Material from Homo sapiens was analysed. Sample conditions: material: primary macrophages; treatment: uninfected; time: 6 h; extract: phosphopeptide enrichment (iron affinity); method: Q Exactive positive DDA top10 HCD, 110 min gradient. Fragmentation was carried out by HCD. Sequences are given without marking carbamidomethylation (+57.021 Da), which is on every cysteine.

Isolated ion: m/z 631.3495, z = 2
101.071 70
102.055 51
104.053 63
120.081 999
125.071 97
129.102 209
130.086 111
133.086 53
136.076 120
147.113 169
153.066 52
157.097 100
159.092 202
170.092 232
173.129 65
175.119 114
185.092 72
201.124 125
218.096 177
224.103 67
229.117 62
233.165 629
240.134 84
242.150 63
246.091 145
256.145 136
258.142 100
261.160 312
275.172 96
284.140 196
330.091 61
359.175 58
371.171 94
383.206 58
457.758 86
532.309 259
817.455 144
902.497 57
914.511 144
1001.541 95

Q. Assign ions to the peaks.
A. 101.071 [Q immonium] | 120.081 [F immonium] | 129.102 [y1-H2O] | 130.086 [y1-NH3] | 147.113 [y1] | 157.097 [VG internal] | 159.092 [W immonium] | 173.129 [LS-CO internal] | 185.092 [SP internal] | 201.124 [LS internal] | 233.165 [a2] | 242.150 [LQ internal] | 256.145 [PW-CO internal] | 258.142 [y2-NH3] | 261.160 [b2] | 275.172 [y2] | 284.140 [PW internal] | 371.171 [SPW internal] | 383.206 [PWV internal] | 457.758 [y8^2] | 532.309 [y5] | 817.455 [y7] | 914.511 [y8] | 1001.541 [y9]

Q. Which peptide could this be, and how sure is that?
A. FLSPWVGSLQK
Assignment confidence: very strong, 99%
Other contenders: none close

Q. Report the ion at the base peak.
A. Ion: F immonium. m/z: 120.081. Corresponds to the immonium ion of phenylalanine.

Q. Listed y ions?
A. y1, y2, y5, y7, y8 and y9.